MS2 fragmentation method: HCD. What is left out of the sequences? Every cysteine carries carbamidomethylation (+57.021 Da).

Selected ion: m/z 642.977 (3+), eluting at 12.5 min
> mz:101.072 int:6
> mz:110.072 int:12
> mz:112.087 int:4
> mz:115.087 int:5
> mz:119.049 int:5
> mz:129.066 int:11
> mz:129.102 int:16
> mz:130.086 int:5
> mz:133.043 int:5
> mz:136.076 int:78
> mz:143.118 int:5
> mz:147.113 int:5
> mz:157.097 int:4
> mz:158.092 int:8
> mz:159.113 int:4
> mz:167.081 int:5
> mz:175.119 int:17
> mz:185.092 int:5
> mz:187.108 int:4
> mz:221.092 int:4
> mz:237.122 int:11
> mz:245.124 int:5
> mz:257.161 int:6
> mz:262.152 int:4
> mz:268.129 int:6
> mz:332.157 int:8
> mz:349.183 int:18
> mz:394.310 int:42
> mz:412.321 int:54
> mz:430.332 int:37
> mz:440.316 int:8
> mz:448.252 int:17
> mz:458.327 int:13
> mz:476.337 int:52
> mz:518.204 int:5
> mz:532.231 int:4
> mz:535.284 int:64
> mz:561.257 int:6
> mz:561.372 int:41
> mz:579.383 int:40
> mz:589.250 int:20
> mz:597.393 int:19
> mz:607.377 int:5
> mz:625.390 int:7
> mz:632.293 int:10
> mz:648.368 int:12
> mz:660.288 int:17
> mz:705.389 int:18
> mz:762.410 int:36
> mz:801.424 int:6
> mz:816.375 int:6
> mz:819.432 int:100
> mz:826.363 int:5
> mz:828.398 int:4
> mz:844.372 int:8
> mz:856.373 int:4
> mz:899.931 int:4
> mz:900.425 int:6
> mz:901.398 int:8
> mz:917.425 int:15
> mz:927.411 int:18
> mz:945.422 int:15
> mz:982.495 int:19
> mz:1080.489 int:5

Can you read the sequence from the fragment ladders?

At charge 3+, a precursor m/z of 642.977 gives a neutral mass of 1925.909 Da.

y series, read from the C-terminus, beginning at water plus a proton (19.018):
y1 175.119: +156.101 = R
y2 262.152: +87.033 = S
y3 349.183: +87.031 = S
y4 448.252: +99.069 = V
y5 535.284: +87.032 = S
y6 648.368: +113.084 = L/I
y7 705.389: +57.021 = G
y8 762.410: +57.021 = G
y9 819.432: +57.022 = G
y10 982.495: +163.063 = Y
Between the last y ion and the whole peptide (MH+): 944.42 = an unread stretch

For the b series, read from the N-terminus and start from a proton (1.007):
b? 129.066: +128.059 = a gap that fits Q, or A + G (order open)
b? 589.250: +460.184 = an unread stretch
b? 660.288: +71.038 = A
b? 844.372: +184.084 = a gap that fits P + S (order open)
b? 945.422: +101.050 = T

Putting the steps together: (128.059 Da)(460.184 Da)A(184.084 Da)TYGGGLSVSSR. This is not a full sequence. L stands for leucine or isoleucine, which have the same mass.

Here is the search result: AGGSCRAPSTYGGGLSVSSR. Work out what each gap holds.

The gap of 128.059 is AG, calculated 128.059.
The gap of 460.184 is GSC(+57.02)R, calculated 460.185.
The gap of 184.084 is PS, calculated 184.085.
The peptide's calculated mass is 1925.901 Da.

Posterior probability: 0.99
Interpreted peaks: y9 = 819.43, immonium Y = 136.08, y5 = 535.28, y8 = 762.41, b6 = 589.25, y10 = 982.50, y7 = 705.39, b10-H2O = 927.41, y3 = 349.18, y4 = 448.25, b7 = 660.29, y1 = 175.12, a10 = 917.43, b10 = 945.42, y6 = 648.37, b2 = 129.07, a7 = 632.29, b9 = 844.37, y3-NH3 = 332.16, a3 = 158.09, a6 = 561.26, a2 = 101.07, y18²⁺ M+1 = 900.43, a9 = 816.38, y9-H2O = 801.42, b9-H2O = 826.36, y2-NH3 = 245.12, internal PS-H2O = 167.08, immonium C(cam) = 133.04, internal PS = 185.09, internal YG = 221.09, y18²⁺ = 899.93, internal PS-CO = 157.10, y2 = 262.15, internal SV = 187.11, internal SV-CO = 159.11, immonium R-NH3 = 112.09